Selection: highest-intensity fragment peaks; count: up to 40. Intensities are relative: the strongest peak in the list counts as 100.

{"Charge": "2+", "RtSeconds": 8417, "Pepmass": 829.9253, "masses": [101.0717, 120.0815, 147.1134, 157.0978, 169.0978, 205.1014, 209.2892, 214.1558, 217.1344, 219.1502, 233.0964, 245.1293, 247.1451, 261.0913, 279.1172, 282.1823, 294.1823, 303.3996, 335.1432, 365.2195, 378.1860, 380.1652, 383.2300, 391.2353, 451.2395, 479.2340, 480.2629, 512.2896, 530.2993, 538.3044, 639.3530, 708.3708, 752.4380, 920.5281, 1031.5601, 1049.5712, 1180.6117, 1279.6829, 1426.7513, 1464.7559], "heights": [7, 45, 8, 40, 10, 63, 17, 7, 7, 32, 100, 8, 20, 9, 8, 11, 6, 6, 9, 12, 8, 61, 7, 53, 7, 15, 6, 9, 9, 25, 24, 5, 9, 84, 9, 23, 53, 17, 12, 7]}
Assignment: TMFVMEPAITFPFK (confidence 99%)
PTMs: none | Precursor error: +6.8 ppm | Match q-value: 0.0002 | Source protein: Probable cytochrome P450 12d1 proximal, mitochondrial (Cyp12d1-p, P82712) | Position in protein: 502-515 | Order not shown by the fragments: T1-M2, P7-A8
Annotated peaks:
120.0815 → imm(F)
147.1134 → y1+
169.0978 → internal-PA
205.1014 → a2+
217.1344 → internal-FP-CO
219.1502 → internal-FV-CO
233.0964 → b2+
245.1293 → internal-FP
247.1451 → internal-FV
261.0913 → internal-ME
279.1172 → internal-MF
282.1823 → internal-PAI
294.1823 → y2+
378.1860 → internal-MFV
380.1652 → b3+
383.2300 → internal-PAIT
391.2353 → y3+
451.2395 → a4+
479.2340 → b4+
530.2993 → internal-PAITF
538.3044 → y4+
639.3530 → y5+
752.4380 → y6+
920.5281 → y8+
1031.5601 → y9-H2O+
1049.5712 → y9+
1180.6117 → y10+
1279.6829 → y11+
1426.7513 → y12+

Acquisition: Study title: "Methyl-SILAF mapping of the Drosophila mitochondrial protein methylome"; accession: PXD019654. The sample comes from Drosophila melanogaster. Larvae grown on holidic food with light or isotope-labelled serine; total larval proteins reduced, alkylated, trypsin-digested, desalted on C18; LC-MS/MS on Q Exactive HF. Proteins were subjected to digestion with trypsin. The experiment used HCD for fragmentation.